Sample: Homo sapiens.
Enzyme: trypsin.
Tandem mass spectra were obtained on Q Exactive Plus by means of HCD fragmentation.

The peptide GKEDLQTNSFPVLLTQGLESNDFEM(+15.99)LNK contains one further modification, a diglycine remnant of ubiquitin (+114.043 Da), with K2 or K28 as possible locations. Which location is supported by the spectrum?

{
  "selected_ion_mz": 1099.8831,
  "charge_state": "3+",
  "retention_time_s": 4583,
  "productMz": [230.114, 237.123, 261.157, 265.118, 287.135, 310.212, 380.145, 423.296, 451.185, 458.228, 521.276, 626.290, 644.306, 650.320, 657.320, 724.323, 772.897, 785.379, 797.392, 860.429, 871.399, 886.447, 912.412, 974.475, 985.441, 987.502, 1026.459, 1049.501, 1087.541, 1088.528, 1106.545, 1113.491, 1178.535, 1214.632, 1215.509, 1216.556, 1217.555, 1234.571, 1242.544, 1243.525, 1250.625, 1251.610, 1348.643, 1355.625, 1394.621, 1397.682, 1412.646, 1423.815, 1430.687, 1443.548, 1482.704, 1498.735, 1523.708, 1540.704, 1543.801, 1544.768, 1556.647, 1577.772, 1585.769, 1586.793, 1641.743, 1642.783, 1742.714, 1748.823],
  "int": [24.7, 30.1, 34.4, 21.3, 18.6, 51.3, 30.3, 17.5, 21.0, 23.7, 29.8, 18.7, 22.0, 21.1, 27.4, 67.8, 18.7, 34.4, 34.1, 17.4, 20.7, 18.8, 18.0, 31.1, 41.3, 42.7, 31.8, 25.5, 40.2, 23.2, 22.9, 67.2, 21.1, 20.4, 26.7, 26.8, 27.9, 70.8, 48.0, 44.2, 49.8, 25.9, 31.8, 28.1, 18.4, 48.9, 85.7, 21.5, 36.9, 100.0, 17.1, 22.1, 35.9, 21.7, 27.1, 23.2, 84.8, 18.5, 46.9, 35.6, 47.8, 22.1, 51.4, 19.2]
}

Ion(s) y9+ at 1113.491, b10+ at 1234.571 and y12+ at 1412.646: match for K2, no match for K28. Localized to K2: GK(+114.04)EDLQTNSFPVLLTQGLESNDFEM(+15.99)LNK.

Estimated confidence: 90%
Marked peaks:
261.157  y2+
287.135  int(TQG)
310.212  int(PVL)
423.296  int(PVLL)
458.228  int(DLQT)
521.276  y4+
650.320  y5+
657.320  b5+
785.379  b6+
797.392  y6+
912.412  y7+
1026.459  y8+
1113.491  y9+
1178.535  y10-CH4SO+
1216.556  b10-H2O+
1217.555  b10-NH3+
1234.571  b10+
1242.544  y10+
1348.643  y12-CH4SO+
1355.625  y11+
1394.621  y12-H2O+
1412.646  y12+
1430.687  b12+
1540.704  y13+
1543.801  b13+
1641.743  y14+